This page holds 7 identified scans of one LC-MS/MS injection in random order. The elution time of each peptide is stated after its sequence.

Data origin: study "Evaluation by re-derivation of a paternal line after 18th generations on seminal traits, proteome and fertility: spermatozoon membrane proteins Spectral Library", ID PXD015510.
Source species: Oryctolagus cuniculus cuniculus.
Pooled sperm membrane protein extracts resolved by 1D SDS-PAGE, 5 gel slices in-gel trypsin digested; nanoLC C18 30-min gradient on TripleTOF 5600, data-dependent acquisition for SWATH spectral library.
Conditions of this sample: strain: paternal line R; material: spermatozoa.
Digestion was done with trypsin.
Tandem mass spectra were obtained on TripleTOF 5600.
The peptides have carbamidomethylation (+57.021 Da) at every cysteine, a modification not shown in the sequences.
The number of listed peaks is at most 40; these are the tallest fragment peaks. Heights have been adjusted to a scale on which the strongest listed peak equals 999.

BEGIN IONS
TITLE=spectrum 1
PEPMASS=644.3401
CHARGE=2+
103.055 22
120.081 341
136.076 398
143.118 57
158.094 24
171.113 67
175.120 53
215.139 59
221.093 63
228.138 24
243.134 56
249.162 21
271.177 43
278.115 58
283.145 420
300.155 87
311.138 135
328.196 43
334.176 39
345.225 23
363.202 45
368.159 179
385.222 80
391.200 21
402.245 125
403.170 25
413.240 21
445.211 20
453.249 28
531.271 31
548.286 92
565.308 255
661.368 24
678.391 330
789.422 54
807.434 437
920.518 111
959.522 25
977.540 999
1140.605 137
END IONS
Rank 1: FYGLELYGGLR - very high, 99%
Assigned peaks:
| m/z | ion |
|---|---|
| 120.08 | Imm-F |
| 136.08 | Imm-Y |
| 143.12 | GL-CO internal |
| 158.09 | y1-NH3 |
| 171.11 | GL internal |
| 175.12 | y1 |
| 215.14 | LE-CO internal |
| 221.09 | YG internal |
| 243.13 | LE internal |
| 271.18 | y2-NH3 |
| 278.12 | YGG internal |
| 283.15 | a2 |
| 300.16 | GLE internal |
| 311.14 | b2 |
| 328.20 | y3-NH3 |
| 334.18 | YGL internal |
| 345.23 | y3 |
| 368.16 | b3 |
| 385.22 | y4-NH3 |
| 391.20 | LYGG internal |
| 402.25 | y4 |
| 413.24 | GLEL internal |
| 548.29 | y5-NH3 |
| 565.31 | y5 |
| 661.37 | y6-NH3 |
| 678.39 | y6 |
| 789.42 | y7-H2O |
| 807.43 | y7 |
| 920.52 | y8 |
| 959.52 | y9-H2O |
| 977.54 | y9 |
| 1140.61 | y10 |
Elution time: 43.3 minutes

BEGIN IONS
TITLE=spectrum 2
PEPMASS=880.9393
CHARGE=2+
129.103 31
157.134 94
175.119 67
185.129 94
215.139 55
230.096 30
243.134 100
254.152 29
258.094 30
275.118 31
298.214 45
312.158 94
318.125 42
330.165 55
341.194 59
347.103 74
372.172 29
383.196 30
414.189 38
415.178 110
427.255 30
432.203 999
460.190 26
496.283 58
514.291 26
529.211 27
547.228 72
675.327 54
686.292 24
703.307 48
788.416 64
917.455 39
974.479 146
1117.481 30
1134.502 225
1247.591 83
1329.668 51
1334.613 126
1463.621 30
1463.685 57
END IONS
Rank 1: AILESICGELKDPCR - very high, 99%
Assigned peaks:
| m/z | ion |
|---|---|
| 157.13 | a2 |
| 175.12 | y1 |
| 185.13 | b2 |
| 215.14 | LE-CO internal |
| 230.10 | PC-CO internal |
| 243.13 | LE internal |
| 258.09 | PC internal |
| 298.21 | b3 |
| 312.16 | LES-H2O internal |
| 318.13 | y2-NH3 |
| 330.17 | LES internal |
| 347.10 | CGE internal |
| 415.18 | y3-NH3 |
| 427.26 | b4 |
| 432.20 | y3 |
| 460.19 | ICGE internal |
| 496.28 | b5-H2O |
| 514.29 | b5 |
| 529.21 | y4-H2O |
| 547.23 | y4 |
| 675.33 | y5 |
| 788.42 | y6 |
| 917.46 | y7 |
| 974.48 | y8 |
| 1117.48 | y9-NH3 |
| 1134.50 | y9 |
| 1247.59 | y10 |
| 1329.67 | b12 |
| 1334.61 | y11 |
| 1463.69 | y12 |
Elution time: 35.4 minutes

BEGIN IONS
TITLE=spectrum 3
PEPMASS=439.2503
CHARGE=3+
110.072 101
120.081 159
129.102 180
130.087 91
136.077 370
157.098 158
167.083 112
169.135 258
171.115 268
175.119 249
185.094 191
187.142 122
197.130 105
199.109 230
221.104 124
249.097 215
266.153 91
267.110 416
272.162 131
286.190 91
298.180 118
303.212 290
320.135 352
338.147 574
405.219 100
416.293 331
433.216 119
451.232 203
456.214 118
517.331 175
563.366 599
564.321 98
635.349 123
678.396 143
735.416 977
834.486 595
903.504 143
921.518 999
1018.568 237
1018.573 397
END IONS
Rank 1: TPVPSVGDFLKR - very high, 99%
Assigned peaks:
| m/z | ion |
|---|---|
| 120.08 | Imm-F |
| 129.10 | VG-CO internal |
| 157.10 | VG internal |
| 167.08 | PS-H2O internal |
| 169.14 | PV-CO internal |
| 171.12 | a2 |
| 175.12 | y1 |
| 185.09 | PS internal |
| 197.13 | PV internal |
| 199.11 | b2 |
| 286.19 | y2-NH3 |
| 298.18 | b3 |
| 303.21 | y2 |
| 416.29 | y3 |
| 563.37 | y4 |
| 678.40 | y5 |
| 735.42 | y6 |
| 834.49 | y7 |
| 903.50 | y8-H2O |
| 921.52 | y8 |
| 1018.57 | y9 |
Elution time: 34.0 minutes

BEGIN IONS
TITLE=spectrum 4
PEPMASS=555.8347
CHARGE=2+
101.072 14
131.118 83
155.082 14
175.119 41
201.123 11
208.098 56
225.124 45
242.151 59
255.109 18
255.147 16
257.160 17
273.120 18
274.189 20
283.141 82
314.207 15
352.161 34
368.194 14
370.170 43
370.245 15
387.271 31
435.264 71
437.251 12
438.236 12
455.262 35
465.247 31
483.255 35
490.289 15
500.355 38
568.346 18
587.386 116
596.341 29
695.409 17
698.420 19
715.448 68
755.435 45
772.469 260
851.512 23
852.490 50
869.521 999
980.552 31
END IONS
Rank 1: LQPGQSLLVR - very high, 99%
Assigned peaks:
| m/z | ion |
|---|---|
| 101.07 | Imm-Q |
| 155.08 | PG internal |
| 175.12 | y1 |
| 201.12 | SL internal |
| 225.12 | b2-NH3 |
| 242.15 | b2 |
| 255.11 | GQS-H2O internal |
| 257.16 | y2-NH3 |
| 273.12 | GQS internal |
| 274.19 | y2 |
| 283.14 | QPG internal |
| 314.21 | SLL internal |
| 370.17 | PGQS internal |
| 370.25 | y3-NH3 |
| 387.27 | y3 |
| 435.26 | y8++ |
| 483.26 | PGQSL internal |
| 490.29 | y9-H2O++ |
| 500.36 | y4 |
| 587.39 | y5 |
| 596.34 | PGQSLL internal |
| 698.42 | y6-NH3 |
| 715.45 | y6 |
| 755.44 | y7-NH3 |
| 772.47 | y7 |
| 851.51 | y8-H2O |
| 852.49 | y8-NH3 |
| 869.52 | y8 |
| 980.55 | y9-NH3 |
Elution time: 27.1 minutes

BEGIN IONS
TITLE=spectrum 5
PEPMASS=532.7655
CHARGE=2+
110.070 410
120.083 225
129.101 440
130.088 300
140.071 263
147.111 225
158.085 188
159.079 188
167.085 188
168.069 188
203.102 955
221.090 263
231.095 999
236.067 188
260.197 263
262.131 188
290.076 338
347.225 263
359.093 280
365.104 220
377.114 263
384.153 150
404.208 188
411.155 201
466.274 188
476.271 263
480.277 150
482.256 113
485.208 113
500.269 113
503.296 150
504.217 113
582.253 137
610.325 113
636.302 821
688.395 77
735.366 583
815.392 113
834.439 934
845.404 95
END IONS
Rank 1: TEVVCESLK - very high, 99%
Assigned peaks:
| m/z | ion |
|---|---|
| 129.10 | y1-H2O |
| 130.09 | y1-NH3 |
| 147.11 | y1 |
| 203.10 | a2 |
| 231.10 | b2 |
| 260.20 | y2 |
| 347.23 | y3 |
| 377.11 | CES internal |
| 476.27 | y4 |
| 636.30 | y5 |
| 735.37 | y6 |
| 834.44 | y7 |
Elution time: 19.2 minutes

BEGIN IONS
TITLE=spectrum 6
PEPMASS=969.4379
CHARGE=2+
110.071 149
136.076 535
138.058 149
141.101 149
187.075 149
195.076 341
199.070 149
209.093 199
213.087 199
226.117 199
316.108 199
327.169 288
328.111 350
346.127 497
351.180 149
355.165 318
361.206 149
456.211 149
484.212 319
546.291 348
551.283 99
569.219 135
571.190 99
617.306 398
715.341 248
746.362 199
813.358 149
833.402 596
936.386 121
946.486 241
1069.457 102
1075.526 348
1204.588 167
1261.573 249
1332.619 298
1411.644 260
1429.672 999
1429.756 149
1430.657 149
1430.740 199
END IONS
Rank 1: ETDYPAGEELSEAGQVDK - very high, 99%
Assigned peaks:
| m/z | ion |
|---|---|
| 136.08 | Imm-Y |
| 213.09 | b2-H2O |
| 226.12 | PAG internal |
| 328.11 | b3-H2O |
| 346.13 | b3 |
| 361.21 | y3 |
| 546.29 | y5 |
| 715.34 | y14++ |
| 746.36 | y7 |
| 833.40 | y8 |
| 946.49 | y9 |
| 1075.53 | y10 |
| 1204.59 | y11 |
| 1261.57 | y12 |
| 1332.62 | y13 |
| 1411.64 | y14-H2O |
| 1429.67 | y14 |
Elution time: 28.4 minutes

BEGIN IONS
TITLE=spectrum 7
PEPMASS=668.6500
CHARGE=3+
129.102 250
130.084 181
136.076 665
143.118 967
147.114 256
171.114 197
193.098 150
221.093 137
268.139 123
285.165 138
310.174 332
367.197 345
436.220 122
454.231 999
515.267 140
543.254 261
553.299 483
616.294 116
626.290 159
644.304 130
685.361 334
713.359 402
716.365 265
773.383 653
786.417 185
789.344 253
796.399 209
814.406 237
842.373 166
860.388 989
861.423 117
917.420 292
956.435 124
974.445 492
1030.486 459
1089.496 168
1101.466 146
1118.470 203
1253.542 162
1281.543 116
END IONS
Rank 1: GIAGREETTDNSGYVSGYK - very high, 99%
Assigned peaks:
| m/z | ion |
|---|---|
| 129.10 | y1-H2O |
| 130.08 | y1-NH3 |
| 136.08 | Imm-Y |
| 143.12 | a2 |
| 147.11 | y1 |
| 171.11 | b2 |
| 193.10 | GY-CO internal |
| 221.09 | GY internal |
| 285.17 | AGR internal |
| 310.17 | y2 |
| 367.20 | y3 |
| 436.22 | y4-H2O |
| 454.23 | y4 |
| 553.30 | y5 |
| 685.36 | a7 |
| 713.36 | b7 |
| 716.37 | y6 |
| 773.38 | y7 |
| 786.42 | a8 |
| 796.40 | b8-H2O |
| 814.41 | b8 |
| 917.42 | y17++ |
| 956.44 | y9-H2O |
| 974.45 | y9 |
| 1030.49 | b10 |
| 1089.50 | y10 |
Elution time: 20.3 minutes